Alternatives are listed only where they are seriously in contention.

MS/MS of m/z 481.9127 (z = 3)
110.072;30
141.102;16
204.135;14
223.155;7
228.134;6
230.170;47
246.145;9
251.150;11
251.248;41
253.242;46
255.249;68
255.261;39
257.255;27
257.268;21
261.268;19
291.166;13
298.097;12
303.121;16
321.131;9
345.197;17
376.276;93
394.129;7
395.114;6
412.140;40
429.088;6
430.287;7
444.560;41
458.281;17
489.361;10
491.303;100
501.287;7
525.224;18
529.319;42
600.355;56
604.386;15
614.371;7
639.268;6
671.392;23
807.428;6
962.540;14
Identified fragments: y1 = 376.276, y2 = 491.303, y3 = 604.386, b3 = 412.140, b4 = 525.224, b5 = 639.268, b3-H2O = 394.129, b3-NH3 = 395.114, Imm-H = 110.072, cleaved tag = 230.170
Peptide: NC[Carbamidomethyl]HLNSNIDK[TMT6plex]
Confidence: secure, 99%
PTMs: carbamidomethylation on C2 and a TMT 6/10/11-plex tag on K10; Monoisotopic mass: 1442.7139 Da; Cleavages seen: 6 of 9; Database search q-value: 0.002; Neutral mass: 1442.716 Da; Order taken from the database: N1-H3, S6-N7

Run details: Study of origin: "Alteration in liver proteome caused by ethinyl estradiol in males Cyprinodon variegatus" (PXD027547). This sample is of Cyprinodon variegatus origin. Conditions of this sample: run type: fraction series; material: liver; sex: male; TMT mix: 5 ethinyl estradiol 100 ng/L pools and 5 solvent control (DMSO) pools; time: 7 days exposure. The peptides come from proteins digested with trypsin. Instrument used: LTQ Orbitrap Elite.